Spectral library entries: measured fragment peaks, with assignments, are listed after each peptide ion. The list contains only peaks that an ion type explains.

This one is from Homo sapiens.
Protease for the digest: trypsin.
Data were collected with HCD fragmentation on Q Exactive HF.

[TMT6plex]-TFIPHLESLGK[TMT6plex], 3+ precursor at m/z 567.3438
110.072 [29] = imm(H); 120.081 [8] = imm(F); 207.124 [14] = internal PH-28; 215.139 [2] = internal LE-28; 223.155 [2] = internal HL-28; 230.170 [27] = whole tag; 235.119 [12] = internal PH; 243.134 [2] = internal LE
251.150 [2] = internal HL; 303.223 [2] = a1; 331.218 [9] = b1; 348.203 [1] = internal IPH; 376.276 [10] = y1; 413.245 [10] = b5^2; 433.297 [24] = y2; 450.291 [7] = a2
460.276 [4] = b2-18; 469.786 [1] = b6^2; 478.286 [54] = b2; 534.309 [1] = b7^2; 546.382 [10] = y3; 563.376 [15] = a3; 591.371 [100] = b3; 633.413 [18] = y4
688.422 [4] = b4; 744.446 [4] = y5-18; 762.456 [15] = y5; 797.486 [2] = a5; 825.481 [4] = b5; 875.540 [7] = y6
Confidence in the match: 99%

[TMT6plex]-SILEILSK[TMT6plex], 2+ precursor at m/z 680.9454
230.170 [100] = whole tag; 289.207 [8] = a1; 317.202 [31] = b1; 376.276 [30] = y1; 402.292 [11] = a2; 412.276 [5] = b2-18; 430.286 [24] = b2; 463.308 [21] = y2
543.371 [18] = b3; 576.393 [16] = y3; 644.420 [9] = a4; 672.413 [52] = b4; 689.476 [12] = y4; 757.502 [4] = a5; 785.497 [20] = b5; 818.519 [11] = y5
898.582 [9] = b6; 931.603 [9] = y6
Confidence in the match: 99%

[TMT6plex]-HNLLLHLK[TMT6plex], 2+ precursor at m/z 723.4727
110.072 [52] = imm(H); 223.155 [5] = internal LH-28; 230.170 [100] = whole tag; 251.150 [8] = internal LH; 339.234 [12] = a1; 341.219 [4] = internal NLL; 364.234 [6] = internal LLH; 367.229 [21] = b1
376.276 [49] = y1; 453.277 [5] = a2; 481.272 [34] = b2; 489.360 [38] = y2; 566.362 [13] = a3; 594.357 [38] = b3; 626.419 [32] = y3; 679.446 [9] = a4
707.440 [39] = b4; 739.503 [19] = y4; 792.531 [4] = a5; 820.524 [25] = b5; 852.587 [10] = y5; 929.590 [8] = a6; 957.584 [12] = b6; 965.671 [6] = y6
1070.669 [2] = b7; 1079.716 [8] = y7
Confidence in the match: 99%